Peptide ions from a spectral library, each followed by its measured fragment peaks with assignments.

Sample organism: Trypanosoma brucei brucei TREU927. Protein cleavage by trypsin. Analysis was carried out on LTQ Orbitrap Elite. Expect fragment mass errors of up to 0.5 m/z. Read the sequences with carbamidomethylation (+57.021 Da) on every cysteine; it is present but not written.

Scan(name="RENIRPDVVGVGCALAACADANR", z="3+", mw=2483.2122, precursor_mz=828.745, peaks=[(360.2,0.271,"y3+"),(405.5,0.063),(432.8,0.063),(441.3,0.551,"b7++"),(472.2,0.188),(490.8,0.081,"b8++"),(603.3,0.099),(618.9,0.055),(647.1,0.066),(719.0,0.059),(727.4,0.151),(728.4,0.126),(729.5,0.063),(748.6,0.067),(762.6,0.125,"b14++"),(763.5,0.073),(777.2,0.219,"y7+"),(778.3,0.075,"y7+ isotope"),(787.2,0.070),(788.1,0.101),(792.9,0.093),(798.8,0.141),(805.0,0.093),(806.8,0.079),(810.5,0.177),(811.4,0.271),(812.4,0.083),(815.0,0.057),(817.2,0.098),(818.0,0.096),(819.2,0.218,"b15++"),(819.9,0.067),(848.3,0.138,"y8+"),(854.7,0.078,"b16++"),(881.5,0.062,"b7+"),(890.1,0.130,"b17++"),(891.2,0.054),(924.7,0.054),(927.6,0.071),(928.6,0.119),(942.2,0.178),(948.1,0.657),(948.8,0.138),(961.5,0.116,"y9+"),(963.5,0.055,"b8-NH3+"),(982.0,0.185),(1017.8,0.069),(1019.7,0.225),(1023.5,0.205),(1024.4,0.081),(1054.4,0.084),(1055.3,0.103),(1063.3,1.000,"b20++"),(1064.2,0.487),(1155.8,0.171,"b22++ or y22-H2O++"),(1156.8,0.096),(1164.9,0.073,"y22++"),(1165.8,0.066),(1213.4,0.102),(1236.0,0.059),(1237.1,0.099),(1249.6,0.090,"y12+"),(1603.8,0.140,"y16+"),(1604.8,0.118,"y16+ isotope")])
Match confidence: almost certain

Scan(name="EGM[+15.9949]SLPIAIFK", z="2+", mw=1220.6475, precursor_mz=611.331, peaks=[(294.2,0.273,"y2+"),(316.1,0.054),(359.2,0.033),(366.2,0.037),(372.2,0.040),(384.2,0.037),(385.1,0.142),(386.2,0.034),(401.1,0.036),(403.2,0.066,"b4-H2O+"),(407.3,0.035,"y3+"),(468.1,0.046),(470.1,0.179),(471.2,0.054),(478.4,0.071,"y4+"),(488.2,0.101),(497.3,0.060),(498.2,0.425),(499.2,0.079),(502.2,0.062),(509.3,0.043),(516.2,0.183),(518.3,0.086),(523.7,0.032),(534.3,0.111,"b5+"),(550.6,0.036),(561.5,0.041),(565.0,0.035),(568.7,0.032),(575.7,0.064),(579.2,0.088),(580.1,0.048),(580.9,0.038),(582.5,0.161),(583.5,0.070),(590.3,0.201),(591.4,0.040),(592.6,0.062),(593.5,0.210),(594.2,0.047),(594.9,0.041),(595.8,0.077),(596.7,0.051),(599.1,0.092),(600.7,0.034),(601.5,0.146),(602.5,0.127),(688.5,1.000,"y6+"),(689.5,0.264,"y6+ isotope"),(694.3,0.035),(717.7,0.081),(726.3,0.116,"b7-H2O+"),(732.6,0.038),(733.4,0.058),(743.5,0.050),(771.0,0.035),(790.1,0.050),(797.5,0.035,"b8-H2O+"),(802.4,0.034),(841.3,0.068),(888.7,0.111,"y8+"),(910.6,0.085,"b9-H2O+"),(916.3,0.032),(928.6,0.079,"b9+")])
Match confidence: almost certain

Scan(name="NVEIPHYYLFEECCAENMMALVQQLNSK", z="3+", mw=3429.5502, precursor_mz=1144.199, peaks=[(348.2,0.136,"y3+"),(461.4,0.158,"y4+"),(572.3,0.127,"y5-NH3+"),(589.3,0.294,"y5+"),(699.4,0.207,"y6-H2O+"),(700.4,0.453,"y6-NH3+"),(701.4,0.156,"y6-NH3+ isotope"),(717.4,0.984,"y6+"),(718.5,0.316,"y6+ isotope"),(816.5,0.958,"y7+"),(817.5,0.437,"y7+ isotope"),(929.6,0.870,"y8+"),(930.6,0.393,"y8+ isotope"),(950.5,0.156),(1000.6,0.982,"y9+"),(1001.6,0.480,"y9+ isotope"),(1016.7,0.130,"b8+"),(1028.1,0.140,"b16++"),(1085.3,0.182,"b17++"),(1129.8,0.141,"b9+"),(1131.7,0.798,"y10+"),(1132.7,0.448,"y10+ isotope"),(1133.8,0.115),(1195.0,0.117),(1207.8,0.207),(1208.7,0.169),(1216.3,0.308,"b19++"),(1217.0,0.193),(1242.8,0.229),(1243.8,0.419),(1251.8,0.423,"b20++"),(1252.5,0.202),(1253.2,0.116),(1262.7,0.187,"y11+"),(1263.8,0.135,"y11+ isotope"),(1276.8,0.115,"b10+"),(1277.7,0.122),(1291.8,0.126),(1299.4,0.185),(1300.3,0.308),(1301.0,0.133),(1301.8,0.149),(1308.4,0.600,"b21++"),(1309.3,0.556),(1349.0,0.154),(1349.9,0.435),(1357.6,0.290,"b22++"),(1358.4,1.000),(1359.1,0.289),(1376.7,0.243,"y12+"),(1377.7,0.159,"y12+ isotope"),(1405.8,0.259,"b11+"),(1422.3,0.521),(1423.2,0.128),(1486.0,0.210,"b24++"),(1486.9,0.283),(1488.2,0.132,"y24++"),(1489.0,0.173),(1505.6,0.133,"y13+"),(1534.9,0.175,"b12+"),(1542.5,0.427,"b25++"),(1543.4,0.712),(1600.0,0.415),(1600.9,0.161)])
Match confidence: highly likely

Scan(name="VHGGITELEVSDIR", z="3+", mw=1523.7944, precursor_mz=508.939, peaks=[(175.1,0.166,"y1+"),(258.2,0.080),(271.1,0.284),(288.2,0.315,"y2+"),(373.4,0.091),(386.2,0.572,"y3-NH3+"),(390.2,0.071),(401.2,0.077),(403.3,0.282,"y3+"),(404.4,0.415,"b8++"),(416.3,0.119,"y7++"),(422.5,0.076),(428.5,0.074),(437.5,0.466),(438.2,0.123),(452.3,0.110),(454.8,0.130),(459.6,0.106),(468.8,1.000,"b9++"),(473.2,0.085),(479.6,0.099),(487.4,0.091),(488.5,0.128),(490.2,0.761,"y4+"),(491.2,0.188,"y4+ isotope"),(492.7,0.175),(494.9,0.074),(495.9,0.070),(499.7,0.228),(500.5,0.324),(502.1,0.100),(518.6,0.143,"b10++"),(528.4,0.316),(552.7,0.083),(561.8,0.185,"b11++"),(562.4,0.175),(572.7,0.093),(578.2,0.377),(579.0,0.940),(580.0,0.079),(589.4,0.485,"y5+"),(590.6,0.156),(597.4,0.154),(610.5,0.083,"b12-H2O++"),(617.4,0.439),(618.4,0.107),(619.6,0.178,"b12++"),(639.0,0.071),(641.0,0.086),(655.6,0.080),(687.5,0.091),(694.5,0.220,"b7+"),(695.5,0.070,"b7+ isotope"),(718.4,0.167,"y6+"),(719.6,0.076),(730.5,0.294),(731.6,0.091),(744.6,0.166),(745.6,0.093),(807.5,0.153,"b8+"),(815.6,0.088),(843.6,0.216),(844.7,0.116),(936.7,0.139)])
Match confidence: almost certain

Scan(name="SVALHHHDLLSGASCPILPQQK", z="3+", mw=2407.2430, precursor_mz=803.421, peaks=[(354.2,0.026),(449.2,0.035),(449.9,0.060),(491.6,0.028),(492.4,0.038,"y8++"),(500.3,0.494,"y4+"),(501.4,0.096,"y4+ isotope"),(506.0,0.076),(562.3,0.113,"b10++"),(597.5,0.038),(606.0,0.066,"b11++"),(613.5,0.115,"y5+"),(614.5,0.026,"y5+ isotope"),(625.5,0.050),(634.6,0.114),(656.6,0.033),(670.1,0.237,"b13++"),(691.0,0.026),(704.5,0.185,"b14-H2O++"),(705.6,0.055),(713.6,0.093,"b14++"),(722.1,0.053),(739.0,0.135),(739.8,0.051),(748.3,0.061),(749.2,0.024),(771.0,0.034),(779.7,0.153),(780.5,0.046),(784.7,0.415,"b15-H2O++"),(785.6,0.077),(791.9,0.043),(793.6,0.239,"b15++"),(794.5,0.075),(823.6,0.434,"y7+"),(824.6,0.197,"y7+ isotope"),(825.5,0.024),(884.8,0.055),(889.8,0.029),(897.8,0.037),(898.8,0.290,"b17++"),(899.6,0.113),(942.2,0.035),(946.4,0.055),(947.1,0.030),(951.5,0.027),(955.3,1.000,"b18++"),(956.2,0.417),(957.0,0.033),(983.7,0.113,"y8+"),(984.8,0.032,"y8+ isotope"),(1004.6,0.025),(1020.4,0.037),(1067.8,0.083,"b20++"),(1070.7,0.122,"y9+"),(1071.7,0.060,"y9+ isotope"),(1072.7,0.037),(1112.0,0.039),(1123.7,0.032),(1131.6,0.041,"b21++"),(1132.4,0.098),(1198.8,0.064,"y11+"),(1285.8,0.075,"y12+"),(1287.0,0.030,"y12+ isotope")])
Match confidence: almost certain